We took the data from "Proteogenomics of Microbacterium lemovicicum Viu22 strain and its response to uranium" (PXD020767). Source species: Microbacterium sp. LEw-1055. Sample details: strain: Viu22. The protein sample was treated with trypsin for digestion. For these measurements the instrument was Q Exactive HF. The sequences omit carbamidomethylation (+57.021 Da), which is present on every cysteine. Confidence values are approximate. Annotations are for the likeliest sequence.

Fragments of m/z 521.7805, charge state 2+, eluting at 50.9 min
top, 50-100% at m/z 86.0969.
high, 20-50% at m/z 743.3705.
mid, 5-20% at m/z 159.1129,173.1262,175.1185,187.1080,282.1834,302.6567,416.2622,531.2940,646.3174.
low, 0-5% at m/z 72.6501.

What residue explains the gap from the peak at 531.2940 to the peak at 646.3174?
The spacing comes out at 115.0234. That corresponds to aspartate (D), residue mass 115.0269.

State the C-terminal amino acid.
R, that is, arginine.

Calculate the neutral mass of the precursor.
1041.546 Da, obtained as 2 × (m/z − 1.00728).

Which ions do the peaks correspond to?
175.1185 = y1 +R, 416.2622 = y4 +VAA, 531.2940 = y5 +D, 646.3174 = y6 +D, 743.3705 = y7 +P, 187.1080 = b2 +VS, 282.1834 = b3-18, 159.1129 = a2, 86.0969 = immonium L/I

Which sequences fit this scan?
VSLPDDVAAR
ID confidence: high

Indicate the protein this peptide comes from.
dCTP deaminase, dUMP-forming (dcd, A0A4Y3QMX4, Microbacterium testaceum), residues 88 to 97.